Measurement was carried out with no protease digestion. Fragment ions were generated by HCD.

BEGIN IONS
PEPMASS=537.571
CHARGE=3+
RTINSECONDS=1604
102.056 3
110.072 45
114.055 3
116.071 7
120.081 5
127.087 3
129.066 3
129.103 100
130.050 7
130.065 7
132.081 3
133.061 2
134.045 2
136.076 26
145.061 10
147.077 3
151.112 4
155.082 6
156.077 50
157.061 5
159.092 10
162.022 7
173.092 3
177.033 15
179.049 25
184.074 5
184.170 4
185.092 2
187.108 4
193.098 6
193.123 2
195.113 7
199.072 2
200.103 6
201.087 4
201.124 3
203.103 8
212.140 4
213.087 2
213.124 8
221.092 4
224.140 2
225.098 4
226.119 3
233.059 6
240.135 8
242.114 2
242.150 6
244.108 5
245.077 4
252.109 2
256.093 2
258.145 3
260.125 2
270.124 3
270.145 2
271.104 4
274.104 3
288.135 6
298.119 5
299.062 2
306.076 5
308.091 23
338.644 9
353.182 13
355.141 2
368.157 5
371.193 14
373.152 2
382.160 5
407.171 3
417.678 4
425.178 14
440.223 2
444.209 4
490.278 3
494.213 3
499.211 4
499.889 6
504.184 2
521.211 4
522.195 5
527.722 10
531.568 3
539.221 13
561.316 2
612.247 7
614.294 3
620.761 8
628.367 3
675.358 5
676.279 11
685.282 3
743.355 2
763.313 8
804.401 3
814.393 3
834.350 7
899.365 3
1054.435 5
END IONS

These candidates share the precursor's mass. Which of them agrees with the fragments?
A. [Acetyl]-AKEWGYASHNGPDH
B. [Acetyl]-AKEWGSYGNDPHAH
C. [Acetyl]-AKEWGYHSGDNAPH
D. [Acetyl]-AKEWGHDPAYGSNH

A - [Acetyl]-AKEWGYASHNGPDH. Matched b and y ions per candidate: 20 for A, 10 for B, 12 for C and 11 for D.

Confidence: firm, 99%
Marked peaks: 156.077: y1; 110.072: Imm-H; 136.076: Imm-Y; 425.178: y4; 371.193: b3; 539.221: y5; 353.182: b3-H2O; 676.279: y6; 527.722: y10²⁺; 159.092: Imm-W; 338.644: y6²⁺; 240.135: KE-H2O internal; 620.761: y11²⁺; 763.313: y7; 834.350: y8; 612.247: y11-NH3²⁺; 155.082: GP internal; 193.098: GY-CO internal; 242.150: b2; 499.889: y13³⁺; 244.108: WG internal; 522.195: y5-NH3; 382.160: y7²⁺; 1054.435: y10; 368.157: y3; 499.211: y9²⁺; 417.678: y8²⁺; 221.092: GY internal; 271.104: y2; 521.211: y5-H2O; 225.098: SH internal; 531.568: precursor-H2O³⁺; 258.145: KE internal; 685.282: y12²⁺; 407.171: y4-H2O; 102.056: Imm-E; 114.055: b1; 614.294: b5; 127.087: GP-CO internal; 185.092: PD-CO internal; 213.087: PD internal; 224.140: b2-H2O; 252.109: HN internal; 373.152: y7-H2O²⁺